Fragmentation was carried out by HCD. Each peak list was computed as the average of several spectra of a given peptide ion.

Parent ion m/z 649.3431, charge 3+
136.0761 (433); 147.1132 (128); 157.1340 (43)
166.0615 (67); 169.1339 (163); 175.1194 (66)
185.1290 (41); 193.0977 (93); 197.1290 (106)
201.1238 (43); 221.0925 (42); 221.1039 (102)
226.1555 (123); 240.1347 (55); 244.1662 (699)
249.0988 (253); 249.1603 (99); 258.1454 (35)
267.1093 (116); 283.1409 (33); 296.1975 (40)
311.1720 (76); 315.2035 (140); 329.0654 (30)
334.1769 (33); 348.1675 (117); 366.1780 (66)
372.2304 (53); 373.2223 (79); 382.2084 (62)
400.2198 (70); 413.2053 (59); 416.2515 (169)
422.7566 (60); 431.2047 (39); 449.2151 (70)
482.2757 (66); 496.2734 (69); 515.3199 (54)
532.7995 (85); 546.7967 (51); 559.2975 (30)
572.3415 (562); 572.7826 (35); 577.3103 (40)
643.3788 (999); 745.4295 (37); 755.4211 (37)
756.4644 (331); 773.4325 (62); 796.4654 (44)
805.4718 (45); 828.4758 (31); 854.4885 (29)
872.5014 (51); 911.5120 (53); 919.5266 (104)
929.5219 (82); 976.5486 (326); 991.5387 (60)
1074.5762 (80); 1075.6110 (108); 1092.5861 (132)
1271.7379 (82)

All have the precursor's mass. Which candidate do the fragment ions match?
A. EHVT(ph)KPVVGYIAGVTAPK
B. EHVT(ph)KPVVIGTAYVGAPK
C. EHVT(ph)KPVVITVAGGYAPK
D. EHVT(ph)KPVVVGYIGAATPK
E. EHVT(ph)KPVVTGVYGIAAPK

A

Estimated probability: 99%
Fragment annotation:
mz,ion
147.1132,y1
244.1662,y2
315.2035,y3
416.2515,y4
515.3199,y5
572.3415,y6
643.3788,y7
756.4644,y8
919.5266,y9
976.5486,y10
1075.6110,y11
1271.7379,y13
267.1093,b2
366.1780,b3
226.1555,y2-H2O
249.1603,y5-H2O(2+)
249.0988,b2-H2O
348.1675,b3-H2O
449.2151,b4-H3PO4
577.3103,b5-H3PO4
773.4325,b7-H3PO4
872.5014,b8-H3PO4
929.5219,b9-H3PO4
1092.5861,b10-H3PO4
546.7967,b10-H3PO4(2+)
157.1340,IA-CO internal
169.1339,PV-CO internal
185.1290,IA internal
193.0977,GY-CO internal
197.1290,PV internal
201.1238,VT internal
221.0925,GY internal
240.1347,GVT-H2O internal
258.1454,GVT internal
296.1975,PVV internal
334.1769,GYI internal
136.0761,Y immonium